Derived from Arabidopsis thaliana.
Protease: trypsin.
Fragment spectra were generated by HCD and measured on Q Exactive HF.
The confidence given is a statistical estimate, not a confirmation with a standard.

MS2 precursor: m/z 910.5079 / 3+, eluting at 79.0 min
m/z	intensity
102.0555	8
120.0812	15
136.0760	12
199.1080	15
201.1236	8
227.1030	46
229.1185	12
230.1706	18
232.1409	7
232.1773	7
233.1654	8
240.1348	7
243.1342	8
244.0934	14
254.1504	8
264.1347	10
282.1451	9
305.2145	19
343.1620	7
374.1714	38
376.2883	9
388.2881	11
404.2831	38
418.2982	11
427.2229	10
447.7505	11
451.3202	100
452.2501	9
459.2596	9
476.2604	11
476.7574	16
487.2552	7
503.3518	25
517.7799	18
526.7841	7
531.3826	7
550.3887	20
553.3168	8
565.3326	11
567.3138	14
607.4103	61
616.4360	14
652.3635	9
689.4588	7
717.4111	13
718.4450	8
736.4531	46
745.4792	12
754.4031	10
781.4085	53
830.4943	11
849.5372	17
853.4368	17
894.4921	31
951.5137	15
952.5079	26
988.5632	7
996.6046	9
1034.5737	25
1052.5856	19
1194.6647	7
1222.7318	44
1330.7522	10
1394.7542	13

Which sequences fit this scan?
[TMTpro]-M[Oxidation]LSEIGTVENIPEFIEGVK[TMTpro]
Posterior probability: 0.99

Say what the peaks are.
mz,ion
102.0555,immonium E
120.0812,immonium F
305.2145,intact tag
343.1620,internal VEN
374.1714,internal PEF
451.3202,y1+
452.2501,b1+
487.2552,internal IPEF
550.3887,y2+
565.3326,b2+
607.4103,y3+
652.3635,b3+
717.4111,b4-CH4SO+
718.4450,y4-H2O+
736.4531,y4+
781.4085,b4+
830.4943,b5-CH4SO+
849.5372,y5+
894.4921,b5+
951.5137,b6+
988.5632,b7-CH4SO+
996.6046,y6+

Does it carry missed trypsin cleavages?
No, none.

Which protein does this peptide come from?
Citrate synthase 3, peroxisomal (CSY3, Q9SJH7), residues 329 to 347 (not unique: other genes encoding it, 2).

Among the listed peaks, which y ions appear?
y1, y2, y3, y4, y5 and y6.